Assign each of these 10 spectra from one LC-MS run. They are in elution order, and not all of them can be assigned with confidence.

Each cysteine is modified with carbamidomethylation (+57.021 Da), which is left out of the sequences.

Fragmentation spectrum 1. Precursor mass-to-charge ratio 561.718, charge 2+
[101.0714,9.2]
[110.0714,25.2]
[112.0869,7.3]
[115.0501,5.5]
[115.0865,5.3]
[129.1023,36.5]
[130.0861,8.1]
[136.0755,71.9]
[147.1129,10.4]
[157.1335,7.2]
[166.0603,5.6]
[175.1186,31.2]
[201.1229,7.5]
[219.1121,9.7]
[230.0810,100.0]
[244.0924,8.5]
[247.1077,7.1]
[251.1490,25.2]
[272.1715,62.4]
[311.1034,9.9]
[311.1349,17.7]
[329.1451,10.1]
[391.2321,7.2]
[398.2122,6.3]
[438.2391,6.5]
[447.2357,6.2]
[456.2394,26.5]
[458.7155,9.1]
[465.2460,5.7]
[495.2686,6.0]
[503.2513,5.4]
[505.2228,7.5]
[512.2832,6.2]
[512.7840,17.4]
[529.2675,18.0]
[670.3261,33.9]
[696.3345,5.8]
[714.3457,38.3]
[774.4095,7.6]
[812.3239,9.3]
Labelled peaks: 175.1186 y1; 272.1715 y2; 812.3239 y7; 311.1034 b2; 714.3457 y7-H3PO4; 247.1077 b2-CH4SO; 101.0714 imm. Q; 112.0869 imm. R-NH3; 136.0755 imm. Y
First choice: YM(+15.99)SGQTS(+79.97)PR - 0.65; alternatively YM(+15.99)S(+79.97)GQTSPR - 0.20
Localization is not certain.

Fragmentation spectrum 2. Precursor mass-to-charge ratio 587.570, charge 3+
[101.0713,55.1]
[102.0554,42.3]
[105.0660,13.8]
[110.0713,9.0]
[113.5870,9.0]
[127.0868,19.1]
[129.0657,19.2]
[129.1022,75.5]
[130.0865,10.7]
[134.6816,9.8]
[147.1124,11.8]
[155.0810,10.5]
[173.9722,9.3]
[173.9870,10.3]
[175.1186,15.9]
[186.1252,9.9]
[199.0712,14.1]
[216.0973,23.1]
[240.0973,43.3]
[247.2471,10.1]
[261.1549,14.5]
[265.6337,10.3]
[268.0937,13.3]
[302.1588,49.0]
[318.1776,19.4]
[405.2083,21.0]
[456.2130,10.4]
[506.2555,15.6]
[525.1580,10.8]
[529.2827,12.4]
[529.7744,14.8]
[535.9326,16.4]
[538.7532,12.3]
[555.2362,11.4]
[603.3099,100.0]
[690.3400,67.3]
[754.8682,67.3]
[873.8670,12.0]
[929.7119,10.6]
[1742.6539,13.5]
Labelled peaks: 147.1124 y1; 261.1549 y3; 318.1776 y4; 405.2083 y5; 506.2555 y6; 603.3099 y7; 302.1588 y7(2+); 690.3400 y8; 216.0973 b2; 129.1022 y1-H2O; 130.0865 y1-NH3; 186.1252 y2-H2O; 199.0712 b2-NH3; 101.0713 imm. Q; 102.0554 imm. E
First choice: SQS(+79.97)SDTEQQSPTSGGGK - 0.40; alternatively SQSS(+79.97)DTEQQSPTSGGGK - 0.35; alternatively SQSSDT(+79.97)EQQSPTSGGGK - 0.25
Localization is not certain.

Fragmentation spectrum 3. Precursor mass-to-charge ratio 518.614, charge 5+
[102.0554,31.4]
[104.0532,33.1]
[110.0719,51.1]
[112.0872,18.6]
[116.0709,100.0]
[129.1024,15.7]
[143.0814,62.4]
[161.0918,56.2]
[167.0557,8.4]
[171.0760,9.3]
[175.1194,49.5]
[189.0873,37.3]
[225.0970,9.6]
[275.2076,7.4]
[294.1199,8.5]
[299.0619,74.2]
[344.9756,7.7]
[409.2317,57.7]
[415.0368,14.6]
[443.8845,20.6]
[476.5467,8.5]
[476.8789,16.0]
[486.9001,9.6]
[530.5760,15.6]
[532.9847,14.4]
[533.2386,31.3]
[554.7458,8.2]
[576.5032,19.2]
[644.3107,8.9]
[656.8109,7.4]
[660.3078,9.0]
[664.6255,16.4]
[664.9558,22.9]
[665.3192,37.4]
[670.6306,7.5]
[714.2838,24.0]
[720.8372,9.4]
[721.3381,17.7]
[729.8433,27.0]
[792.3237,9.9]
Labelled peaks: 175.1194 y1; 409.2317 y3; 476.5467 y11(3+); 189.0873 b2; 665.3192 y11-H3PO4(2+); 729.8433 y12-H3PO4(2+); 171.0760 b2-H2O; 161.0918 a2; 102.0554 imm. E; 104.0532 imm. M; 110.0719 imm. H; 112.0872 imm. R-NH3
First choice: STSSHGTDEMESSSYRDRS(+79.97)PHR - 0.30; alternatively STSSHGTDEMESS(+79.97)SYRDRSPHR - 0.10; alternatively STSSHGTDEMES(+79.97)SSYRDRSPHR - 0.10; alternatively STSSHGTDEMESSS(+79.97)YRDRSPHR - 0.05
Localization is not certain.

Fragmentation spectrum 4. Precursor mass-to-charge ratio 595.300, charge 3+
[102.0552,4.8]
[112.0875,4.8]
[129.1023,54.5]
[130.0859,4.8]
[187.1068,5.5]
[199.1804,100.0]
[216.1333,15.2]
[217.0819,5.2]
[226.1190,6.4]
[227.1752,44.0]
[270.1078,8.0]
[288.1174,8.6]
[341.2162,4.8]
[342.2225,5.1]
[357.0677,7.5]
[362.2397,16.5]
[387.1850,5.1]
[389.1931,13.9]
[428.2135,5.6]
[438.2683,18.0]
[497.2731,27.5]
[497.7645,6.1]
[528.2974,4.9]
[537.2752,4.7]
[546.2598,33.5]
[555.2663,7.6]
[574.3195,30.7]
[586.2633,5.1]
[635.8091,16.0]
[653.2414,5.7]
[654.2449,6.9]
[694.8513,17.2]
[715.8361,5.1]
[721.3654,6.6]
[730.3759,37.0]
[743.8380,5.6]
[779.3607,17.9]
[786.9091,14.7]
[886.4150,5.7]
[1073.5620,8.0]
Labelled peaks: 362.2397 y3; 574.3195 y5; 635.8091 y11(2+); 743.8380 y13(2+); 779.3607 y14(2+); 227.1752 b2; 129.1023 y1-H2O; 130.0859 y1-NH3; 1073.5620 y10-H3PO4; 694.8513 y13-H3PO4(2+); 730.3759 y14-H3PO4(2+); 786.9091 y15-H3PO4(2+); 199.1804 a2; 187.1068 int. VS; 216.1333 int. SK; 217.0819 int. TD; 270.1078 int. ATD-H2O; 288.1174 int. ATD; 387.1850 int. ATDV; 428.2135 int. PDSK
First choice: ILATDVSSKNT(+79.97)PDSKK - 0.45; alternatively ILATDVSS(+79.97)KNTPDSKK - 0.25; alternatively ILATDVS(+79.97)SKNTPDSKK - 0.20
Localization is not certain.

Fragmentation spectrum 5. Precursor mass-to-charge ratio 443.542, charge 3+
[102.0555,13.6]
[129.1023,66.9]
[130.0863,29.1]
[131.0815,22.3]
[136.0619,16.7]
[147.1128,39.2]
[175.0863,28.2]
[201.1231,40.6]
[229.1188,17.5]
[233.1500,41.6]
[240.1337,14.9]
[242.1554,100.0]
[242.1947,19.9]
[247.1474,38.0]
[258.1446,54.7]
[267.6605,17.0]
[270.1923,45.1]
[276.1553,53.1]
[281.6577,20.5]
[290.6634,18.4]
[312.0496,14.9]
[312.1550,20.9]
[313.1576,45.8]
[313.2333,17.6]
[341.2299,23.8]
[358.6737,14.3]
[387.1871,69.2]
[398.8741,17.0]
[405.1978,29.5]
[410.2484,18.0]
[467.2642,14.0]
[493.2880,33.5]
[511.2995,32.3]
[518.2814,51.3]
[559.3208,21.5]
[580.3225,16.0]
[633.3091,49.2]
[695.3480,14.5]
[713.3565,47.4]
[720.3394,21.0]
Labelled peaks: 147.1128 y1; 276.1553 y2; 405.1978 y3; 518.2814 y4; 633.3091 y5; 720.3394 y6; 270.1923 b2; 341.2299 b3; 129.1023 y1-H2O; 130.0863 y1-NH3; 258.1446 y2-H2O; 387.1871 y3-H2O; 410.2484 b4-H3PO4; 511.2995 b5-H3PO4; 713.3565 b7-H3PO4; 242.1947 a2; 313.2333 a3; 201.1231 int. DI-CO; 229.1188 int. DI; 102.0555 imm. E
First choice: RLAS(+79.97)TSDIEEK - 0.90; alternatively RLAST(+79.97)SDIEEK - 0.05
Localization is not certain.
Molecular formula: C51H90N15O24P; Share of listed intensity explained: 58%; Cleavages seen: 8 of 10; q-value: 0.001; Stretches of unproven order: R1-L2, S4-T5

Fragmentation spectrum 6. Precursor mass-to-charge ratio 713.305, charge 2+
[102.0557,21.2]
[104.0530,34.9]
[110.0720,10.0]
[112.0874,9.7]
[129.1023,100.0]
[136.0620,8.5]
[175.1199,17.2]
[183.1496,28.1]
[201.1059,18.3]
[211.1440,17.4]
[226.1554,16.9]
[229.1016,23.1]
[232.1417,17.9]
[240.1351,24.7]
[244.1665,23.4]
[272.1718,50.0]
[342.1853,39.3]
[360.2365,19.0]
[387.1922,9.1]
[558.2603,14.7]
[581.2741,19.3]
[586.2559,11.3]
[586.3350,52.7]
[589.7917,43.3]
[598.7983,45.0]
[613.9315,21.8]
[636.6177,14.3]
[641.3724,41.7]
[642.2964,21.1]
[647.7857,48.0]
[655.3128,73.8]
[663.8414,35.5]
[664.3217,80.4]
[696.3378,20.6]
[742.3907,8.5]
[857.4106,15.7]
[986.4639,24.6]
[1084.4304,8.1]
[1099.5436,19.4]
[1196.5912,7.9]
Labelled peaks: 175.1199 y1; 232.1417 y2; 360.2365 y3; 586.3350 y5; 1084.4304 y9; 647.7857 y11(2+); 229.1016 b2; 342.1853 b3; 586.2559 b5; 742.3907 y7-H3PO4; 857.4106 y8-H3PO4; 986.4639 y9-H3PO4; 1099.5436 y10-H3PO4; 1196.5912 y11-H3PO4; 598.7983 y11-H3PO4(2+); 201.1059 a2; 558.2603 a5; 664.3217 precursor-H3PO4(2+); 183.1496 int. PI-CO; 211.1440 int. PI; 102.0557 imm. E; 104.0530 imm. M; 112.0874 imm. R-NH3
First choice: MPIEDSS(+79.97)PEKGR - 0.65; alternatively MPIEDS(+79.97)SPEKGR - 0.30
Localization is not certain.

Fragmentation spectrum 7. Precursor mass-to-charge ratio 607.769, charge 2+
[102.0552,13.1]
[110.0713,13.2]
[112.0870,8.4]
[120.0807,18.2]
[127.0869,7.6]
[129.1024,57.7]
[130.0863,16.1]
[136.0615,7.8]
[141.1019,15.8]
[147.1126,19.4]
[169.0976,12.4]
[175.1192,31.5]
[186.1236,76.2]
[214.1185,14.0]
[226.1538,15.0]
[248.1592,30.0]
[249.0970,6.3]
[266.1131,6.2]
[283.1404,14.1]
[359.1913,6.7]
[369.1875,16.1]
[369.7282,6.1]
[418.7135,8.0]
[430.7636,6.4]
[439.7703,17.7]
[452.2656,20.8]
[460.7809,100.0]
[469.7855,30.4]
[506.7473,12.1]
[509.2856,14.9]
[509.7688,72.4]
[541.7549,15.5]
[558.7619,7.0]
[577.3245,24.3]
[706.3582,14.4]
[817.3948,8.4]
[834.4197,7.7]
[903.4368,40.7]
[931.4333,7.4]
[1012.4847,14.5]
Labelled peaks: 147.1126 y1; 248.1592 y2; 577.3245 y5; 706.3582 y6; 834.4197 y7; 214.1185 b2; 129.1024 y1-H2O; 130.0863 y1-NH3; 359.1913 y3-H2O; 817.3948 y7-NH3; 903.4368 y8-H3PO4; 283.1404 b3-H3PO4; 186.1236 a2; 102.0552 imm. E
First choice: NVS(+79.97)QESLETK - 0.99
Molecular formula: C46H80N13O23P; Share of listed intensity explained: 41%; Cleavages seen: 6 of 9; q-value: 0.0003; Stretches of unproven order: N1-V2, S6-E8

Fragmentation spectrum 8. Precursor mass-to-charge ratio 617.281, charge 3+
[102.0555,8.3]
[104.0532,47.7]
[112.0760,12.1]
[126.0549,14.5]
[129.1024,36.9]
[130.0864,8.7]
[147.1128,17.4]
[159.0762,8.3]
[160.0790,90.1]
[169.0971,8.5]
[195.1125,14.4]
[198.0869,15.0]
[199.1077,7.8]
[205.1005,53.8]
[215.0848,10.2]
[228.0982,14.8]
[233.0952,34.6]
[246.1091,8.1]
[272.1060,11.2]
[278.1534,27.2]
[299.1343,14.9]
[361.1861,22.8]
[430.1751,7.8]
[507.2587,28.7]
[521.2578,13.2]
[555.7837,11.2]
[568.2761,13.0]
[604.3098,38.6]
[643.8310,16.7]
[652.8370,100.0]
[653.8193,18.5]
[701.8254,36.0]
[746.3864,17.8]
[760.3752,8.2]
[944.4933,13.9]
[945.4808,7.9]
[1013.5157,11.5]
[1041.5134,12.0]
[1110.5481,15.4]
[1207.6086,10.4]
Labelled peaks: 147.1128 y1; 278.1534 y2; 746.3864 y6; 944.4933 y8; 701.8254 y12(2+); 233.0952 b2; 129.1024 y1-H2O; 130.0864 y1-NH3; 1013.5157 y9-H3PO4; 507.2587 y9-H3PO4(2+); 555.7837 y10-H3PO4(2+); 1207.6086 y11-H3PO4; 604.3098 y11-H3PO4(2+); 652.8370 y12-H3PO4(2+); 760.3752 y15-H3PO4(2+); 215.0848 b2-H2O; 272.1060 b3-H2O; 430.1751 b5-H2O; 205.1005 a2; 159.0762 int. TG; 169.0971 int. AP; 195.1125 int. PP; 199.1077 int. PT; 228.0982 int. TGS-H2O; 246.1091 int. TGS; 102.0555 imm. E; 104.0532 imm. M
First choice: MTGSAPPPS(+79.97)PTPNKEMK - 0.95
Molecular formula: C75H125N20O28PS2; Share of listed intensity explained: 69%; Cleavages seen: 6 of 16; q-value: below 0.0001; Stretches of unproven order: M1-T2, G3-A5, P6-S9, P10-T11, P12-E15

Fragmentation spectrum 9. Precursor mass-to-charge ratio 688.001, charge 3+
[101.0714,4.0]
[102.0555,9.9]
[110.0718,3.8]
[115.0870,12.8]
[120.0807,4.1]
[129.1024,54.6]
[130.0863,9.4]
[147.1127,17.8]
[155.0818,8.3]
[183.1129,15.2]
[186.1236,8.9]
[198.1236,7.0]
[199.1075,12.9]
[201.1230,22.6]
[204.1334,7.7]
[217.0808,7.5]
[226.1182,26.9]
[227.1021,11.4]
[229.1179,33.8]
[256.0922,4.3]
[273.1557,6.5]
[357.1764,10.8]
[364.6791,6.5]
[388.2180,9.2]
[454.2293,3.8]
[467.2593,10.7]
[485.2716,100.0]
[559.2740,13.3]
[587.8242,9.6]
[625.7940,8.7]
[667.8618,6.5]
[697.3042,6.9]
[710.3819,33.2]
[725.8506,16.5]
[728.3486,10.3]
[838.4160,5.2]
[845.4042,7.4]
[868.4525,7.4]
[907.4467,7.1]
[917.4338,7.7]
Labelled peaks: 147.1127 y1; 204.1334 y2; 388.2180 y4; 485.2716 y5; 710.3819 y7; 625.7940 y12(2+); 725.8506 y14(2+); 917.4338 y18(2+); 229.1179 b2; 129.1024 y1-H2O; 130.0863 y1-NH3; 186.1236 y2-H2O; 273.1557 y3-H2O; 467.2593 y5-H2O; 868.4525 y18-H3PO4(2+); 201.1230 a2; 155.0818 int. GP; 198.1236 int. PQ-CO; 217.0808 int. DT; 226.1182 int. PQ; 101.0714 imm. Q
First choice: LDTGPQSLSGKST(+79.97)PQPPSGK - 0.50; alternatively LDTGPQSLSGKS(+79.97)TPQPPSGK - 0.25; alternatively LDTGPQSLS(+79.97)GKSTPQPPSGK - 0.10
Localization is not certain.

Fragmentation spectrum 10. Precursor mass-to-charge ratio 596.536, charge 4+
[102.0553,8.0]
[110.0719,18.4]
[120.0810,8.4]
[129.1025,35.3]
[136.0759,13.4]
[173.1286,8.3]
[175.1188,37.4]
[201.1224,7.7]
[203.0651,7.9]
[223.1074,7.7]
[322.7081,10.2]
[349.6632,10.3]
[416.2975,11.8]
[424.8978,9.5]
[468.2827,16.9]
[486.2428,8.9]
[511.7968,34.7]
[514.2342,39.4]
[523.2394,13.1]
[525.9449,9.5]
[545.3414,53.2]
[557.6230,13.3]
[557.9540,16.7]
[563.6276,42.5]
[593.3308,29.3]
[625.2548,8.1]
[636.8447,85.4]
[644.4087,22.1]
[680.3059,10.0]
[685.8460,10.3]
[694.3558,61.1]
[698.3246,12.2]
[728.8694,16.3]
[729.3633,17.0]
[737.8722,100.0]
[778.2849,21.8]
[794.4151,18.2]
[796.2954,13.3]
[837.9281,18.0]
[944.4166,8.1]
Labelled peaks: 175.1188 y1; 468.2827 y8(2+); 511.7968 y9(2+); 593.3308 y10(2+); 636.8447 y11(2+); 424.8978 y11(3+); 694.3558 y12(2+); 737.8722 y13(2+); 794.4151 y14(2+); 837.9281 y15(2+); 223.1074 b4(2+); 796.2954 b7; 685.8460 y12-NH3(2+); 728.8694 y13-H2O(2+); 729.3633 y13-NH3(2+); 514.2342 b5-H3PO4; 698.3246 b7-H3PO4; 778.2849 b7-H2O; 349.6632 b7-H3PO4(2+); 173.1286 int. SL-CO; 201.1224 int. SL; 203.0651 int. SD; 110.0719 imm. H; 136.0759 imm. Y
First choice: NSRSS(+79.97)PSLSDSYSHLSGRPIR - 0.60; alternatively NSRS(+79.97)SPSLSDSYSHLSGRPIR - 0.20; alternatively NS(+79.97)RSSPSLSDSYSHLSGRPIR - 0.20
Localization is not certain.

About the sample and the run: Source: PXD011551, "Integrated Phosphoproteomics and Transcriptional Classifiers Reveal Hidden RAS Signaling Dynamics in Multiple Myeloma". organism=Homo sapiens. Recorded for this sample: health: multiple myeloma; strain: AMO-1; extract: phosphopeptide enrichment (Fe3+-IMAC). For digestion, trypsin was used. The instrument was Q Exactive Plus, and the fragmentation method was HCD.